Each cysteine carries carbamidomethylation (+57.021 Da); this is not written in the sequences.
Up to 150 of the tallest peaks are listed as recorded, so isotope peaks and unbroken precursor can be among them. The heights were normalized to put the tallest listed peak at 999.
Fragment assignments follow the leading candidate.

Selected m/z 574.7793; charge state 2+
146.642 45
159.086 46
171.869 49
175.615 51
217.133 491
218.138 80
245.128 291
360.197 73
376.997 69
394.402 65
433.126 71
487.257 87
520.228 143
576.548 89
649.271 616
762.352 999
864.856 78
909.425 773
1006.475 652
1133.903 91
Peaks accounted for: 217.133 is internal-PF-CO; 218.138 is internal-PF-CO M+1; 245.128 is internal-PF; 360.197 is y3; 487.257 is internal-PFLE; 520.228 is y4; 649.271 is y5; 762.352 is y6; 909.425 is y7; 1006.475 is y8
Top hit: AAPFLECQGR
Probability correct: 99%
Modified residues: only the fixed ones
Bonds covered: 6 of 9
From protein: Collagen alpha-4(IV) chain (COL4A4, P53420)
Residues: 1628-1637
Organism: Homo sapiens
Observed mass: 1147.544 Da
Residues whose order the peaks leave open: Q8-R10

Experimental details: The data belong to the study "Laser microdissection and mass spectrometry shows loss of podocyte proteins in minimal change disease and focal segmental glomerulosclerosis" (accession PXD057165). The biological source of the sample is Homo sapiens. Sample conditions: material: kidney glomeruli (laser-microdissected, FFPE biopsy); clinical group: primary focal segmental glomerulosclerosis. The digest was prepared with trypsin. Tandem mass spectra were obtained on Q Exactive.